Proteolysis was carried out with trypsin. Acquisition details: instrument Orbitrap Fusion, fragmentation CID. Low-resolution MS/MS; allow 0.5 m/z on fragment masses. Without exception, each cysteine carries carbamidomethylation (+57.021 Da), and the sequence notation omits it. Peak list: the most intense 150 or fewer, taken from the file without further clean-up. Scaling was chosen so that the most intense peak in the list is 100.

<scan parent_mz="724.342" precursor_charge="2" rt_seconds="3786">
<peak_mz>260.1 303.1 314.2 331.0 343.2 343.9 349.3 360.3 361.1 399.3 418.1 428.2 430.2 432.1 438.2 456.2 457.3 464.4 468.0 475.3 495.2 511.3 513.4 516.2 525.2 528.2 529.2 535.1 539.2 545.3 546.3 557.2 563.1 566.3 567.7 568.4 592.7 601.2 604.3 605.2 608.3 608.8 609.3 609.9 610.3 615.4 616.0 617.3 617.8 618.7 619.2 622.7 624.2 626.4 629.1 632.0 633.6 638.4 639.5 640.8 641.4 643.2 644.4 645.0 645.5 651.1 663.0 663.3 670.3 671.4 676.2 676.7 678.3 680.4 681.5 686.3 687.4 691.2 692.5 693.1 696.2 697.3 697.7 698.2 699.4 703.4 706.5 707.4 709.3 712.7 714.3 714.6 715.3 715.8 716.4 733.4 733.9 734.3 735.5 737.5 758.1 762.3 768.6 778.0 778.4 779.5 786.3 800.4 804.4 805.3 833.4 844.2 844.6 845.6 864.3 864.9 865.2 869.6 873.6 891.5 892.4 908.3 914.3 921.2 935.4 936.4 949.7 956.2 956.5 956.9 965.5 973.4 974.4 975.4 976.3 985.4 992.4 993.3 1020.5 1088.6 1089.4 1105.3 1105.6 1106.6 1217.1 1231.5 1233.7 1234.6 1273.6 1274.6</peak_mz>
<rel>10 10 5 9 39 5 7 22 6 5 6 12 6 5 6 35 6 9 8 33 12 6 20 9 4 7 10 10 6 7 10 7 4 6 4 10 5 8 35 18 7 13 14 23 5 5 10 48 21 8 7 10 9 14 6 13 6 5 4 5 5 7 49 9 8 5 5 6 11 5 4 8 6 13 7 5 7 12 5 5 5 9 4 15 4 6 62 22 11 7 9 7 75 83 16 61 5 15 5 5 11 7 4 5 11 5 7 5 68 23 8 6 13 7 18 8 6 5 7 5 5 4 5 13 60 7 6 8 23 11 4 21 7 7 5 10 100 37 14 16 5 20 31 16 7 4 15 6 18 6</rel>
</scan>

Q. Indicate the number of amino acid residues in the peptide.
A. The peptide is 13 residues long.

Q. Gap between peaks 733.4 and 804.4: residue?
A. gap=71.0; residue=alanine (A); residue mass=71.0

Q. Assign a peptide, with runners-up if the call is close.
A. TLQLGMAEEDGQR
How sure: 99%

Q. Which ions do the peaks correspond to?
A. [(303.1, "y2"), (343.2, "b3"), (360.3, "y3"), (361.1, "y3 13C"), (438.2, "b4-H2O"), (456.2, "b4"), (475.3, "y4"), (513.4, "b5"), (604.3, "y5"), (605.2, "y5 13C"), (617.3, "y11++"), (626.4, "b6-H2O"), (644.4, "b6"), (715.8, "parent-H2O++"), (733.4, "y6"), (786.3, "y7-H2O"), (804.4, "y7"), (805.3, "y7 13C"), (935.4, "y8"), (936.4, "y8 13C"), (956.5, "b9-NH3"), (973.4, "b9"), (992.4, "y9"), (993.3, "y9 13C"), (1088.6, "b10"), (1089.4, "b10 13C"), (1105.6, "y10"), (1106.6, "y10 13C"), (1233.7, "y11"), (1234.6, "y11 13C"), (1273.6, "b12"), (1274.6, "b12 13C")]

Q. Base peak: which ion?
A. The identity of the m/z 992.4 peak is y9: the last 9 residues (GMAEEDGQR), charge 1+.

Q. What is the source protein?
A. Uncharacterized protein (AB1Y20_015978, A0AB34K2K9), residues 1455 to 1467.